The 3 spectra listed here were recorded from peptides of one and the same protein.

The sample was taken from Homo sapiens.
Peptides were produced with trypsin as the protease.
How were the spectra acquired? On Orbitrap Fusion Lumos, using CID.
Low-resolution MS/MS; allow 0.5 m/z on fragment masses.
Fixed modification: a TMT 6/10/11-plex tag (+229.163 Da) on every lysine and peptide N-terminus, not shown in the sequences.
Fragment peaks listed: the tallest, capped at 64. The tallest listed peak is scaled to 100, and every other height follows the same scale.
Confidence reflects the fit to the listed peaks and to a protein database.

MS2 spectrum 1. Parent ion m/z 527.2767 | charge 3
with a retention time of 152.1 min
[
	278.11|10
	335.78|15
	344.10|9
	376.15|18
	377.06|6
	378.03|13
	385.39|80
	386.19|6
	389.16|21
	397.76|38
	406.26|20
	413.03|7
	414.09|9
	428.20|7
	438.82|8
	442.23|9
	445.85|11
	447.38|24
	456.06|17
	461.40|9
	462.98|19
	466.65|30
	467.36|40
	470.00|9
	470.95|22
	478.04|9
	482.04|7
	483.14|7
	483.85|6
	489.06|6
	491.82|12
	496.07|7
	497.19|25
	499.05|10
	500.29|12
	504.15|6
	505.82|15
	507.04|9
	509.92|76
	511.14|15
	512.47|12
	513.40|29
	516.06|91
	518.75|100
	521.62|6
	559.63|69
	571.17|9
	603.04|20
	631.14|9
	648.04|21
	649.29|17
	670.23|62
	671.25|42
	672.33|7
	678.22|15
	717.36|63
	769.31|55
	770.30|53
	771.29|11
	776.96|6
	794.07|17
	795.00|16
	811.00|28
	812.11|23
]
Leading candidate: IIDVVYNASNNE
Assignment confidence: 99%
Peak identities:
b8^2: 559.63
b11^2: 717.36
b4: 670.23
b5: 769.31
b6^2: 466.65
y6: 648.04
y4: 462.98
b3: 571.17
a2: 428.20
y9-18^2: 496.07

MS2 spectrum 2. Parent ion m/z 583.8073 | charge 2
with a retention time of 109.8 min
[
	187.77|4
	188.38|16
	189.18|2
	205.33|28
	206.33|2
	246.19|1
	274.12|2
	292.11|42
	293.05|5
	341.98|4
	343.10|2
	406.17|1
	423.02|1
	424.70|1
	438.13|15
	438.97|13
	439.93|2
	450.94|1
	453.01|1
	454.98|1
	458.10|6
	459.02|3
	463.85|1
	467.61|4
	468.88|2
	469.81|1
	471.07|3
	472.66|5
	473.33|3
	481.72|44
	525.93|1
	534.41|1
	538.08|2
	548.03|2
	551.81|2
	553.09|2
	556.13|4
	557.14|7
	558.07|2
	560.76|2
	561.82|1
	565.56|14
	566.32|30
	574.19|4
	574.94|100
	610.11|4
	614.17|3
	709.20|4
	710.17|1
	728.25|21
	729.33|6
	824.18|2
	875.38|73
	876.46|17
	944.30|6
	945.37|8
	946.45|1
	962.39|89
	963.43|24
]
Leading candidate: LDVGNFSW
Assignment confidence: 99%
Peak identities:
p-18^2: 574.94
b7: 962.39
b6: 875.38
y2: 292.11
b7+i: 963.43
b5: 728.25
b6+i: 876.46
b7-17: 945.37
b3: 557.14
b7-18: 944.30
b2: 458.10
b5+i: 729.33
y6: 709.20
y5: 610.11
b4: 614.17
y4: 553.09
y2-18: 274.12
y7: 824.18
b3+i: 558.07
b7-17+i: 946.45

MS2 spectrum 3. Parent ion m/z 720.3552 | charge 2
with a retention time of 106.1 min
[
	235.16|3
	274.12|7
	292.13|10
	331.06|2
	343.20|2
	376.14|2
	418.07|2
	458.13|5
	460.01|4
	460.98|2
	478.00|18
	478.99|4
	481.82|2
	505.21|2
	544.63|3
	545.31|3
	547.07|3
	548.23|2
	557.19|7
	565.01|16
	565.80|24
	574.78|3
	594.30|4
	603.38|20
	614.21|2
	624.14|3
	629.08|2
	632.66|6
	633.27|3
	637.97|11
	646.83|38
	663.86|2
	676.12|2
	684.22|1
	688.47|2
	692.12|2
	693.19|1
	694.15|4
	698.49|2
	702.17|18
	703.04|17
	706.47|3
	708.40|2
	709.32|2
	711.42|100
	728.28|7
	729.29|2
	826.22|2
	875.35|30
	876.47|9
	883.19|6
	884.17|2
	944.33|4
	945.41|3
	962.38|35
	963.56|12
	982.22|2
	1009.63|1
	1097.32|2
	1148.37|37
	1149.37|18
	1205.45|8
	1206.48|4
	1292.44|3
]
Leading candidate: LDVGNFSWGSE
Assignment confidence: 99%
Peak identities:
p-18^2: 711.42
b8: 1148.37
b7: 962.38
b6: 875.35
y4: 478.00
b8+i: 1149.37
y5: 565.01
b7+i: 963.56
y3: 292.13
b6+i: 876.47
b9: 1205.45
b3: 557.19
b5: 728.28
y8: 883.19
b2: 458.13
y4+i: 478.99
b7-18: 944.33
y4-18: 460.01
b9+i: 1206.48
y6-18: 694.15
y5-18: 547.07
b10: 1292.44
y9: 982.22
y7: 826.22
b4: 614.21
y8+i: 884.17
b5+i: 729.29

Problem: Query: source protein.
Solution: Small ribosomal subunit protein eS8 (RPS8, P62241).

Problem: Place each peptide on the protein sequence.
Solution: LDVGNFSW (60-67), LDVGNFSWGSE (60-70), IIDVVYNASNNE (78-89).

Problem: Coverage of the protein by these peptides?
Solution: 11% (23 of 208 residues).